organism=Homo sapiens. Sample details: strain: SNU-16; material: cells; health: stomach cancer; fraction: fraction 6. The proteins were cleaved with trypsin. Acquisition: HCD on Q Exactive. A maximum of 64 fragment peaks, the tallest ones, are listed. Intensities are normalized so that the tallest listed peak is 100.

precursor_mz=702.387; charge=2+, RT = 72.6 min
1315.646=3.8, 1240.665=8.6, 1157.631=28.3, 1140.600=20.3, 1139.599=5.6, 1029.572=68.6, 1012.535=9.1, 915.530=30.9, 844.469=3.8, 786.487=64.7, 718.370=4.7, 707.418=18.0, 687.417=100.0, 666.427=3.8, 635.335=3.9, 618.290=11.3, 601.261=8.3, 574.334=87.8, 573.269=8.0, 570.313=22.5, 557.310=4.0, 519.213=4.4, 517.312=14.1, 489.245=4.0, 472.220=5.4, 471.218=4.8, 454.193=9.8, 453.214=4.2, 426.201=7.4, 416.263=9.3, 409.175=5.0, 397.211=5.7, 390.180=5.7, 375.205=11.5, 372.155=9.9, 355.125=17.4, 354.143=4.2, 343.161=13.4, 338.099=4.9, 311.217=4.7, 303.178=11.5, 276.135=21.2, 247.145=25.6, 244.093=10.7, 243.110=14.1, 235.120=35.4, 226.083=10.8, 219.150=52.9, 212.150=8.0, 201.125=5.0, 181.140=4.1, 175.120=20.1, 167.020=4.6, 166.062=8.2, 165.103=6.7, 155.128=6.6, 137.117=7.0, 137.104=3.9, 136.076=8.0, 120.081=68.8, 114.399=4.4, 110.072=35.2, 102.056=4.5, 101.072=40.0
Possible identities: {"VFQNEVLGTLQR": 0.99}
Matched intensity: 75% | Bonds covered: 10 of 11 | Source protein: Translation initiation factor eIF2B subunit epsilon (EIF2B5, Q13144) | Protein positions: 552-563 | Protein's organism: Homo sapiens | Stretches of unproven order: V1-F2
What each peak is:
immonium Q 101.072
immonium E 102.056
immonium F 120.081
y1 175.120
a2 219.150
internal-NE-H2O 226.083
internal-QN 243.110
internal-NE 244.093
b2 247.145
internal-FQ 276.135
y2 303.178
internal-NEV 343.161
internal-QNE-H2O 354.143
internal-QNE 372.155
b3 375.205
internal-FQN 390.180
y3 416.263
internal-QNEV 471.218
b4-NH3 472.220
b4 489.245
y4 517.312
y5-NH3 557.310
y10-H2O^2 570.313
y5 574.334
b5-NH3 601.261
b5 618.290
y6 687.417
y7 786.487
y8 915.530
y9 1029.572
y10-NH3 1140.600
y10 1157.631